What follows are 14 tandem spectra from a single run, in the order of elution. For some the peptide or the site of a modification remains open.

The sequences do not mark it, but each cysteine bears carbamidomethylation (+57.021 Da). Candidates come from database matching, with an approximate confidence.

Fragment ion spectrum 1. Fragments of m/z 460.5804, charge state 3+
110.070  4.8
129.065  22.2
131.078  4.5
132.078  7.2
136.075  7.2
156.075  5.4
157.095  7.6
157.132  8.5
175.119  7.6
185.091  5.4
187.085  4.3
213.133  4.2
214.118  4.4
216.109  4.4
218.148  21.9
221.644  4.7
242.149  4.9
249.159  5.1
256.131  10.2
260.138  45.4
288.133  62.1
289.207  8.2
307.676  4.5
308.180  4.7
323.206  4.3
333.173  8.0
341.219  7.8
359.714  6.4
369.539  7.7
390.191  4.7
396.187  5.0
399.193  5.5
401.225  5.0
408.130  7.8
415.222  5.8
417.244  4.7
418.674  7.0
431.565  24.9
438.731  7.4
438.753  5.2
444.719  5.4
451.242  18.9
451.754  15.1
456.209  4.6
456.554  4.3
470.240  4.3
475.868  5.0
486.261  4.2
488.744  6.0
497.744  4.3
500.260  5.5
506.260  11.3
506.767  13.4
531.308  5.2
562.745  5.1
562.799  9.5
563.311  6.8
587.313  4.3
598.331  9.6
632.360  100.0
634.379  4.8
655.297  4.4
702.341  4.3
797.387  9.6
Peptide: SPALTIENEHIR (0.50); or other (0.50)
Peaks accounted for: {"y11(3+)": 431.57, "y8(2+) iso1": 506.77, "y8(2+)": 506.26, "b3": 256.13, "y6": 797.39, "y10(2+)": 598.33, "y9(2+)": 562.80, "y1": 175.12, "a2": 157.10, "y6(2+)": 399.19, "b2": 185.09, "immonium H": 110.07, "y6-H2O(2+)": 390.19, "y8-NH3(2+)": 497.74, "y3(2+)": 213.13}

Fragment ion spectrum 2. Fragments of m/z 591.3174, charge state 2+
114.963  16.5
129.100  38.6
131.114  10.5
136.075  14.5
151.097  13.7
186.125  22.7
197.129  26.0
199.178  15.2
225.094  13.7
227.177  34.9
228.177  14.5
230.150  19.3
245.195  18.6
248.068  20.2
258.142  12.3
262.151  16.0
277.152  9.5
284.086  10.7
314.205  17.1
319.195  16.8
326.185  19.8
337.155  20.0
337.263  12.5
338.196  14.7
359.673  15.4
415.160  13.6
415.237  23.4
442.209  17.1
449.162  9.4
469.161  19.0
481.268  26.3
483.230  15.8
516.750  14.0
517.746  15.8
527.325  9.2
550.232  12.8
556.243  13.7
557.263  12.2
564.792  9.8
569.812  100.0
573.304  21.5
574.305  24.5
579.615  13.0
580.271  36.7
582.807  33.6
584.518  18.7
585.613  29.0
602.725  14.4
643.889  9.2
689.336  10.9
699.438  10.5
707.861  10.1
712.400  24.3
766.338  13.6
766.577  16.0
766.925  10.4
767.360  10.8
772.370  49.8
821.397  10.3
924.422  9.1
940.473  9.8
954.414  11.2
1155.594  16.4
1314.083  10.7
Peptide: unknown

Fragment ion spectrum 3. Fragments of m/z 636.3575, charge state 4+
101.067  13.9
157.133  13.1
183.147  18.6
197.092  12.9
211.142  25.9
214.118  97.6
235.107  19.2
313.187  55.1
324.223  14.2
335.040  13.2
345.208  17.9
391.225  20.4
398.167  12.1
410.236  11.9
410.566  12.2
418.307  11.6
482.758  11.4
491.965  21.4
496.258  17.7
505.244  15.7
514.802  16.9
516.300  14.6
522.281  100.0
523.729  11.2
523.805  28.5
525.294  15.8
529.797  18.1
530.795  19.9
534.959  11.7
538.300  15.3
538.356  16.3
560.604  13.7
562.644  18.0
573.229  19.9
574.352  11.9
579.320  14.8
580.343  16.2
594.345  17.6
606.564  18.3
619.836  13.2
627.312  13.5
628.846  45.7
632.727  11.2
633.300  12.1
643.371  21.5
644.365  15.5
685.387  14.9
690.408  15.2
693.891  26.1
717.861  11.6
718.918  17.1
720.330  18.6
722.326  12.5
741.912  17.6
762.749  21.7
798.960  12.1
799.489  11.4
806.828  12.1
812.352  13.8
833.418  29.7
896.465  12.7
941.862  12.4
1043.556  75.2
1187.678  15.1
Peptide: no peptide assigned

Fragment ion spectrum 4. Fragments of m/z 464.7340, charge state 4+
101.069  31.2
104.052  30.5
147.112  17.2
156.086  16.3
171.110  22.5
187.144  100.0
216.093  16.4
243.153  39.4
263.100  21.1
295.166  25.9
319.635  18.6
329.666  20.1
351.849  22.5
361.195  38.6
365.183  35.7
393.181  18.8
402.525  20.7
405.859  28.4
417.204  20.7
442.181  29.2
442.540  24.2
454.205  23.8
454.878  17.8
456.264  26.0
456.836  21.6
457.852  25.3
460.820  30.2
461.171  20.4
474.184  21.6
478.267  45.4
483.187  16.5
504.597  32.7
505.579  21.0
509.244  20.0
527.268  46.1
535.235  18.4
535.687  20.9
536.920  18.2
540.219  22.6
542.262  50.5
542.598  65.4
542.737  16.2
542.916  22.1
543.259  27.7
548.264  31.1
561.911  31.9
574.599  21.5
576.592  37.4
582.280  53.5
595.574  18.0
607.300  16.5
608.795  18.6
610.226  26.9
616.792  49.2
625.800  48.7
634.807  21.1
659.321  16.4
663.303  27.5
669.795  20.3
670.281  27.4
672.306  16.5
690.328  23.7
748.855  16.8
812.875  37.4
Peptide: no reliable match

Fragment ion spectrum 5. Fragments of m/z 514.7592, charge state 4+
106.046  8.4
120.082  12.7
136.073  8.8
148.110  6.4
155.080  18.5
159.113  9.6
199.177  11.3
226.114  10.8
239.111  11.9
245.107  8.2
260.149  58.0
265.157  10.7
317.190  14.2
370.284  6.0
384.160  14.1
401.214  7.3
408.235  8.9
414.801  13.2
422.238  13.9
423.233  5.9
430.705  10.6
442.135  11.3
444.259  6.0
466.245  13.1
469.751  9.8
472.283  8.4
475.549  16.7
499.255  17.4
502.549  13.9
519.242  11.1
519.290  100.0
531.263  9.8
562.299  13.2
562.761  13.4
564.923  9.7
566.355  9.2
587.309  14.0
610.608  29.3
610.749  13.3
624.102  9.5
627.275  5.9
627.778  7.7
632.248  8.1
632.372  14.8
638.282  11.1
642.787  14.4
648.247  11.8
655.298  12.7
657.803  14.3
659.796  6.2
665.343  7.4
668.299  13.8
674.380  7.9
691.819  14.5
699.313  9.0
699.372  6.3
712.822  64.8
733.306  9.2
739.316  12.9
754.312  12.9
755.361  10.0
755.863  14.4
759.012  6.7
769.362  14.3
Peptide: IIGLDQVAGMSETALPGAFK and a calcium ion in place of two protons (+37.947 Da), position not fixed by the fragments (0.40); or other (0.60)
Peaks accounted for: {"y5": 519.29, "y5(2+)": 260.15, "y6": 632.37, "y4": 422.24, "immonium F": 120.08, "a2": 199.18}

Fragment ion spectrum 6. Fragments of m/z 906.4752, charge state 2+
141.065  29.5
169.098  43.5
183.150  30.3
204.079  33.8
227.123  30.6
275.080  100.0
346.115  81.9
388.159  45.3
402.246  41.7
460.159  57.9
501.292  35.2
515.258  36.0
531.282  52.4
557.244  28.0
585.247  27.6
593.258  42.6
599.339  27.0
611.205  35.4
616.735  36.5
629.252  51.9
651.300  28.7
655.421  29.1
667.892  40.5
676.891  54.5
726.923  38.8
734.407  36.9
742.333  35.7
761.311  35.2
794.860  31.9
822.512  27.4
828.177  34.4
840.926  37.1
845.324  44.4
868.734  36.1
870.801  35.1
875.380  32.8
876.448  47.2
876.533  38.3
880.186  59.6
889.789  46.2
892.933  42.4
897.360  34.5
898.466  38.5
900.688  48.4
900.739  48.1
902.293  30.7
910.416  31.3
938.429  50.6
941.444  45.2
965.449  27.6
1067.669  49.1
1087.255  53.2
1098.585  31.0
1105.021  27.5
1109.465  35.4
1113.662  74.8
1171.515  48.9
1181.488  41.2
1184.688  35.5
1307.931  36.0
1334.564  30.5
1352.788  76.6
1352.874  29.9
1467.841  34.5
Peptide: [Carbamyl]-ACANPAAGSVILLENLR (0.40); or other (0.60)
Peaks accounted for: {"b2": 275.08, "b3": 346.12, "y13": 1352.79, "y10": 1113.66, "b4": 460.16, "y13(2+)": 676.89, "y4": 531.28, "y3": 402.25, "y13-H2O(2+)": 667.89, "y16-NH3(2+)": 840.93, "y11": 1184.69}

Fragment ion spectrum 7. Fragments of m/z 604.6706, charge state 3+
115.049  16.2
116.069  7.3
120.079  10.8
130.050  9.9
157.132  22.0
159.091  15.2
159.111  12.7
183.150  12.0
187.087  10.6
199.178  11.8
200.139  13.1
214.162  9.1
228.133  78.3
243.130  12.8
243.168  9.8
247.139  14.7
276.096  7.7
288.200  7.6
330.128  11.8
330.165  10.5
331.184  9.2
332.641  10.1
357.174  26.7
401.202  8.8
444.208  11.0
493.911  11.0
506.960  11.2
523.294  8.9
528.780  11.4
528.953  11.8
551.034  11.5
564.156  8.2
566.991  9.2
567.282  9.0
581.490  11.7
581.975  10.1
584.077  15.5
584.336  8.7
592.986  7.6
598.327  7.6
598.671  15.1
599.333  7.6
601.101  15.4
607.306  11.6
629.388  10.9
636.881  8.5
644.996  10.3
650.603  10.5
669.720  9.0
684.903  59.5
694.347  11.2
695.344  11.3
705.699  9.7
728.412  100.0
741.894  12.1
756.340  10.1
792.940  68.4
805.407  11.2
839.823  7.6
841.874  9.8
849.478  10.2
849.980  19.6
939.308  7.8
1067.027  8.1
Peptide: [Carbamyl]-ALESPERPFLAILGGAK (0.40); or other (0.60)
Peaks accounted for: {"y14(2+)": 728.41, "b2": 228.13, "y15(2+)": 792.94, "y13(2+)": 684.90, "b3": 357.17, "y16(2+) iso1": 849.98, "b1": 115.05, "precursor-H2O(3+)": 598.67, "a2": 200.14, "b4": 444.21, "y7": 629.39, "immonium F": 120.08, "int. LES": 330.17, "y16(2+)": 849.48}

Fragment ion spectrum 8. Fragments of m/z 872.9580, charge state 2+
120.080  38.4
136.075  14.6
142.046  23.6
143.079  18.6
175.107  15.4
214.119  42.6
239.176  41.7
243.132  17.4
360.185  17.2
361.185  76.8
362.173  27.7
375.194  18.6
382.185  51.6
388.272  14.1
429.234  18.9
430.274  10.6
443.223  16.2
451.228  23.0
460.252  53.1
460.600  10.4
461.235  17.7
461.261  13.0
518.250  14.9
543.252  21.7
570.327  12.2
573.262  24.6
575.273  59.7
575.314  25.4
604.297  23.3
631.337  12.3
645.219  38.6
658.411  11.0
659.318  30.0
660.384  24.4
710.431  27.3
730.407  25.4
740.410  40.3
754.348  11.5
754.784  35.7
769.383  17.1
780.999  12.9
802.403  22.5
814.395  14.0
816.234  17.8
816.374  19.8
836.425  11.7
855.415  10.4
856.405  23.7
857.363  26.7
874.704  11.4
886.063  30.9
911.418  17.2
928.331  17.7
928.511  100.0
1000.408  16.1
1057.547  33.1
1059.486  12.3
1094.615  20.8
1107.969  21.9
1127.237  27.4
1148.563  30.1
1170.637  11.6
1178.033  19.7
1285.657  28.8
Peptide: [Carbamyl]-AVFVDLEPTVIDEVR (0.90)
Modifications: carbamylation on the N-terminus
Formula: C78H125N19O26
Calculated mass: 1743.9043 Da
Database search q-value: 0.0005
Peaks accounted for: {"y8": 928.51, "b3": 361.19, "b5": 575.27, "b4": 460.25, "b2": 214.12, "immonium F": 120.08, "y9": 1057.55, "y11": 1285.66, "y6": 730.41, "int. TVID": 429.23, "int. VFVD": 461.24, "y4": 518.25, "y5": 631.34, "y10": 1170.64}

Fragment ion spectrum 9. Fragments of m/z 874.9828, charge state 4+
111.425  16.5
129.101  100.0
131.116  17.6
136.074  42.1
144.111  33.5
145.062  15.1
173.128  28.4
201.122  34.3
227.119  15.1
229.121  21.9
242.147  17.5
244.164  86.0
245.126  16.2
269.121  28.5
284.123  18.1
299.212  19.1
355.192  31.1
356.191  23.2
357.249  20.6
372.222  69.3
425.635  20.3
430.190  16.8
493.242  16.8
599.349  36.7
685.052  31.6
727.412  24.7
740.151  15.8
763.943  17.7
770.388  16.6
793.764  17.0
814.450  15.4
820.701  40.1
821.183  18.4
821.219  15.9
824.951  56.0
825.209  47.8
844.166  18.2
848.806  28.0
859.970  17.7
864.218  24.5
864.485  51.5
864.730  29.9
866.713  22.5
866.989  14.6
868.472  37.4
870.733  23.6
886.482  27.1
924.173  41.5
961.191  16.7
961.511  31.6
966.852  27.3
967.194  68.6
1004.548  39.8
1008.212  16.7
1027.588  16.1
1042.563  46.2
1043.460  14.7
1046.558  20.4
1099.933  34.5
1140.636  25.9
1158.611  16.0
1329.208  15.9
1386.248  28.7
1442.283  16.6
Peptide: SLK[Carbamyl]NLQLDYVDLYLIHFPVSVKPGEEVIPK (0.40); or other (0.60)
Peaks accounted for: {"y1-H2O": 129.10, "y2": 244.16, "b3": 372.22, "y25(3+) iso1": 967.19, "y28(4+)": 824.95, "y28(4+) iso1": 825.21, "y27(3+)": 1042.56, "immonium Y": 136.07, "y24(3+)": 924.17, "y26(3+)": 1004.55, "y8": 868.47, "b5": 599.35, "b2": 201.12, "b3-NH3": 355.19, "a2": 173.13, "y25(3+)": 966.85, "y23(3+)": 886.48, "y20(2+)": 1140.64, "b6": 727.41, "precursor-NH3(4+)": 870.73, "int. NLQ": 356.19, "y3": 357.25, "int. PGE": 284.12, "y23(2+)": 1329.21}

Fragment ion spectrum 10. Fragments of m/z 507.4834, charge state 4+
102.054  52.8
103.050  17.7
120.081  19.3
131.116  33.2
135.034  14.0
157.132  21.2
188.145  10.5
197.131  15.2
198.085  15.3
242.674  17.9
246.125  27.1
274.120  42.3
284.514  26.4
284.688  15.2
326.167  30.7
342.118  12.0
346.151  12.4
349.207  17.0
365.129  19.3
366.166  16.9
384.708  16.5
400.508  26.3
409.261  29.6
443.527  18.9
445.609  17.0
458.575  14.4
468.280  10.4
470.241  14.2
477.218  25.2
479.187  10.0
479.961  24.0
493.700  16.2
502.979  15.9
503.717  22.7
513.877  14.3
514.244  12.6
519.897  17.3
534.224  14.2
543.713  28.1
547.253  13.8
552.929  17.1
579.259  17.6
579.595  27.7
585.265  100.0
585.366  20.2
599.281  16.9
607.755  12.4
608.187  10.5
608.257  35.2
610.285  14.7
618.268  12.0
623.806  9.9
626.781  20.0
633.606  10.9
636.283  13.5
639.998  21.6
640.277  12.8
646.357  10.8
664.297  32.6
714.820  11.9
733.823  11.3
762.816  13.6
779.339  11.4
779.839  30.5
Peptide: ICPVETLVEEAIQCAEK + a calcium ion in place of two protons (+37.947 Da) (site open) (0.25); or other (0.75)
Peaks accounted for: {"immonium E": 102.05, "b2": 274.12, "y11(2+)": 664.30, "a2": 246.13, "b5": 599.28, "y6-NH3(2+)": 366.17, "y8(2+)": 493.70, "precursor-H2O(4+)": 502.98, "b4": 470.24, "y10(2+)": 607.76, "y12(2+)": 714.82, "y13(2+)": 779.34}

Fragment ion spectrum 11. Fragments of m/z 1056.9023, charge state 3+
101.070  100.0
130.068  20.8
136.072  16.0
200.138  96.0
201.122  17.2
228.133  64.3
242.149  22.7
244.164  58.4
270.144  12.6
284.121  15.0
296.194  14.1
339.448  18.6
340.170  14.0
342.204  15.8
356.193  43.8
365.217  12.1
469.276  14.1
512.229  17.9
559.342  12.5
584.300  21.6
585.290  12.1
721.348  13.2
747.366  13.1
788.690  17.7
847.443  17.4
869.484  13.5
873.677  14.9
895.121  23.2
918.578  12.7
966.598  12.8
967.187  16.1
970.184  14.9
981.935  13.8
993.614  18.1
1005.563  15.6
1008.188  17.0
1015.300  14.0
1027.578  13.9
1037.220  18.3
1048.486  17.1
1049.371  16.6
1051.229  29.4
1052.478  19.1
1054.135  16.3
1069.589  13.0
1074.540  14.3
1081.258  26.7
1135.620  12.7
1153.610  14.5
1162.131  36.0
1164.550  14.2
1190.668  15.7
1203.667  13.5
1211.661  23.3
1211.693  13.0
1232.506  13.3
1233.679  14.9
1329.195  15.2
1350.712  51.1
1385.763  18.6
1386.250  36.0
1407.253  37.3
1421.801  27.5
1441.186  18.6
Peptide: none found

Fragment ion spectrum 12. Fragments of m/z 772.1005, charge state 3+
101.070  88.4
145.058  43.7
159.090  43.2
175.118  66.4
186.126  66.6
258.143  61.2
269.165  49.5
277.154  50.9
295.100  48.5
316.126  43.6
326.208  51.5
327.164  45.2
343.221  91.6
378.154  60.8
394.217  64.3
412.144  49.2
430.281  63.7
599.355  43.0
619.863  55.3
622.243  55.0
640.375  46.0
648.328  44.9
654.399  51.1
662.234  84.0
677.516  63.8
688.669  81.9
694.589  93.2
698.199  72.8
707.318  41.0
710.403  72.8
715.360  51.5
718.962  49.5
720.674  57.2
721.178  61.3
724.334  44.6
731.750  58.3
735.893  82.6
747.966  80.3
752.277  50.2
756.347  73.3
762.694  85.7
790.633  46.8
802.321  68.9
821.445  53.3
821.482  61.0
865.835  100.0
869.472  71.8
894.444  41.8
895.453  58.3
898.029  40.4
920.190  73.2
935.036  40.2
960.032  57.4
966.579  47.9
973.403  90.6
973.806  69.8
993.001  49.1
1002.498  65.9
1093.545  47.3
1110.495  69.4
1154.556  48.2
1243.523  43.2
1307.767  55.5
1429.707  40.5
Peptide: ALEALVAK[Carbamyl]GLVQALGLSNFNSR (0.20); or [Carbamyl]-ALEALVAKGLVQALGLSNFNSR (0.15); or other (0.65)
Peaks accounted for under the best match: {"immonium Q": 101.07, "y1": 175.12, "b8-H2O": 821.48, "b13": 1307.77, "y6": 724.33, "y8": 894.44, "y6-NH3": 707.32}

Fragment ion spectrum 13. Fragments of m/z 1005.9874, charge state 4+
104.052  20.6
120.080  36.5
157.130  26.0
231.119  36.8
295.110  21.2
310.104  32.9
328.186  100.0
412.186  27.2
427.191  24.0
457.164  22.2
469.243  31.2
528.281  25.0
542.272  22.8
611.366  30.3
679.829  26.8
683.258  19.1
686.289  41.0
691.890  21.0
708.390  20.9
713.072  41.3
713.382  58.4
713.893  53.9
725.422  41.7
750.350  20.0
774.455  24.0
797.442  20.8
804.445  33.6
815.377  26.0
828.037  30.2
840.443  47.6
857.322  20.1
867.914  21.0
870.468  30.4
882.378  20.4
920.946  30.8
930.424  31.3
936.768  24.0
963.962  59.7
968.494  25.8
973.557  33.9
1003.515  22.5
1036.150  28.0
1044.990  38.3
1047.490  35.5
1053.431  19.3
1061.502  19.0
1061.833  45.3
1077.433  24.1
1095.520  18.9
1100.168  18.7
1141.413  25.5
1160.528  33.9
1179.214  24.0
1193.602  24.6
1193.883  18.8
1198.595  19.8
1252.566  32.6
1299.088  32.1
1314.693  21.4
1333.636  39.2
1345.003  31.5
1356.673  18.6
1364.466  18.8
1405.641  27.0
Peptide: VDIVAINDPFIDLNYMVYMFQYDSTHGKFHGTVK[Carbamyl] (0.20); or VDIVAINDPFIDLNYMVYMFQYDSTHGK[Carbamyl]FHGTVK (0.15); or other (0.65)
Peaks accounted for under the best match: {"b3": 328.19, "y6-H2O": 713.38, "b8": 840.44, "b7": 725.42, "y17(2+)": 1044.99, "immonium F": 120.08, "b6": 611.37, "y20(3+)": 828.04, "y14-H2O(2+)": 815.38, "b7-NH3": 708.39, "immonium M": 104.05, "y12": 1356.67}

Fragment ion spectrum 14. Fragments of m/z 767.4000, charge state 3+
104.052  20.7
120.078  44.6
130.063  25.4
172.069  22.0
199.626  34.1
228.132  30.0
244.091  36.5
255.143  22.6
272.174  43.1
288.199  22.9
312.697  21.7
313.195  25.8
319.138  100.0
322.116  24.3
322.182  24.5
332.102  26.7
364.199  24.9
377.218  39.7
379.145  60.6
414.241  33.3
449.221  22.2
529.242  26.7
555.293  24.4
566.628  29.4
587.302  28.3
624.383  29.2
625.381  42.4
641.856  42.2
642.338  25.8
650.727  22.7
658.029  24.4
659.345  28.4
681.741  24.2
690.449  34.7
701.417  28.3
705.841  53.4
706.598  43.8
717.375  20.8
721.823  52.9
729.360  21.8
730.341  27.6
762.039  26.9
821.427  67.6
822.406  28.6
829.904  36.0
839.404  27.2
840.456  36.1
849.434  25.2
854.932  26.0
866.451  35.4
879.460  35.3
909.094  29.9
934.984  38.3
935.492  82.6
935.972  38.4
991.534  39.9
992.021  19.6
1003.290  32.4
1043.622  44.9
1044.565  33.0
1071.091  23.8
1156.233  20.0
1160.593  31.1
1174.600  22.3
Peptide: no confident match

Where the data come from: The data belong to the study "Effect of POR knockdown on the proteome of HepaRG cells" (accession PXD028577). Species: Homo sapiens. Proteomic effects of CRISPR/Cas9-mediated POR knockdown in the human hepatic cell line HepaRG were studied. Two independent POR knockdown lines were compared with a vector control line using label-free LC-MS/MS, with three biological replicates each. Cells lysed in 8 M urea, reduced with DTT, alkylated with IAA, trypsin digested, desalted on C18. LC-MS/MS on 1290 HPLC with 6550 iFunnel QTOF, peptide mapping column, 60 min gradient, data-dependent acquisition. The sample: strain: HepaRG; material: differentiated HepaRG cells. Cleaved with trypsin. The measurements were made on 6550 iFunnel Q-TOF LC/MS.